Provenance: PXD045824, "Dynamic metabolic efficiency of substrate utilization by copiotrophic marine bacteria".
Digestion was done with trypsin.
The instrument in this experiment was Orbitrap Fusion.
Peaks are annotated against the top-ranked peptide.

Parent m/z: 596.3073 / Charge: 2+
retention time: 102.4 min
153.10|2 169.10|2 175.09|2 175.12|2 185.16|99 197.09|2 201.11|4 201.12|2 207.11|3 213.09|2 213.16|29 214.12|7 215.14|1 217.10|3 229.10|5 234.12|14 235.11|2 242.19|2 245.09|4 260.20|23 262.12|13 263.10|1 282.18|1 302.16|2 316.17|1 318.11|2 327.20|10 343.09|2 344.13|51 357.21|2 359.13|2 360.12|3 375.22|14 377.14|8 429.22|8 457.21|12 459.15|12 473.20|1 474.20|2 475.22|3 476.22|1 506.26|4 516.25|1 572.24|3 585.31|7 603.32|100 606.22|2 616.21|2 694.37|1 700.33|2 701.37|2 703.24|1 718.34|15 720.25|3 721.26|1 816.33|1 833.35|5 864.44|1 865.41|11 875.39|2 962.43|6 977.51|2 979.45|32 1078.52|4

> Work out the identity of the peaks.
260.20 → y2
375.22 → y3
506.26 → y4
603.32 → y5
302.16 → y5(2+)
718.34 → y6
865.41 → y7
979.45 → y8
1078.52 → y9
213.16 → b2
327.20 → b3
242.19 → y2-H2O
357.21 → y3-H2O
585.31 → y5-H2O
700.33 → y6-H2O
962.43 → y8-NH3
185.16 → a2
201.11 → int PM-CO
213.09 → int DP
214.12 → int VN
229.10 → int PM
234.12 → int NF-CO
262.12 → int NF
344.13 → int DPM
377.14 → int NFD
457.21 → int PMDL
459.15 → int DPMD
474.20 → int NFDP

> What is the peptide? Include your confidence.
LVNFDPMDLK [confident]